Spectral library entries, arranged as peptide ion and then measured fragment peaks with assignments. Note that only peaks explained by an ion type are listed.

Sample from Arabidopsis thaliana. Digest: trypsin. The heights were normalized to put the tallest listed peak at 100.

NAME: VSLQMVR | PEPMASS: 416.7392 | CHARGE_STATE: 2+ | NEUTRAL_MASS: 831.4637
MZ	Int. (%)	annotation
159.112	9	a2
173.126	23	int. SL-CO
175.118	10	y1
187.106	7	b2
201.122	12	int. SL
274.184	5	y2
405.226	24	y3
533.285	53	y4
646.369	69	y5
733.400	100	y6
Assignment confidence: 0.99

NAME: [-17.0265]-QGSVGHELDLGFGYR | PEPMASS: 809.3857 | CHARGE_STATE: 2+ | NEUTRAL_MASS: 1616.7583
MZ	Int. (%)	annotation
158.091	2	y1-NH3
167.093	9	int. GH-CO
175.119	11	y1
195.088	9	int. GH
267.110	6	int. HE
324.131	6	int. GHE
327.167	13	a4
355.159	4	b4
378.179	6	y3-NH3
395.204	15	y3
521.246	34	a6
542.274	5	y4
549.243	33	b6
599.293	31	y5
603.799	45	y10++
632.311	38	y11++
650.289	11	a7
678.286	40	b7
681.845	8	y12++
712.380	62	y6
763.376	6	a8
791.368	19	b8
800.382	45	prec-H2O++
827.406	46	y7
906.393	38	b9
940.489	68	y8
1019.488	9	b10
1069.530	100	y9
1206.601	17	y10
1263.614	30	y11
Assignment confidence: 0.99